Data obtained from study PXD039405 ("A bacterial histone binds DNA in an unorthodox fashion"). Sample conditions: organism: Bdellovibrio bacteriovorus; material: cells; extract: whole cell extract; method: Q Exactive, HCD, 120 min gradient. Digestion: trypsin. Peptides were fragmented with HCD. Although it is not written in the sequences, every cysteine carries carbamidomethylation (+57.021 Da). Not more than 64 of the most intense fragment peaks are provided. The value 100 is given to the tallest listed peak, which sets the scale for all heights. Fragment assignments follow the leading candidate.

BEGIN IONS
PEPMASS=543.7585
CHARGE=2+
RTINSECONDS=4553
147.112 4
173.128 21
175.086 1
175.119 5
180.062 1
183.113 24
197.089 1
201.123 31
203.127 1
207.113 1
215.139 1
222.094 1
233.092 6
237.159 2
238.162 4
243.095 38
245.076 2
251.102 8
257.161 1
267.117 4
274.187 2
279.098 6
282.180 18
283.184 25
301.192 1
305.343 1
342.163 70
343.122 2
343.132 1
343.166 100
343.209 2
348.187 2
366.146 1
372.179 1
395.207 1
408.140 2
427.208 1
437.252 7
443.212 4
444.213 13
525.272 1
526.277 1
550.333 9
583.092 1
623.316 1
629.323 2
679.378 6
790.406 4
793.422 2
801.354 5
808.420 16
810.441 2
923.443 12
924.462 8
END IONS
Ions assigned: 175.119 (y1), 251.102 (a2), 257.161 (y2-NH3), 274.187 (y2), 279.098 (b2), 408.140 (b3), 437.252 (y3), 550.333 (y4), 679.378 (y5), 790.406 (y6-H2O), 808.420 (y6), 923.443 (y7)
Ranked matches:
  YDEELYVR (99%)
Mods: none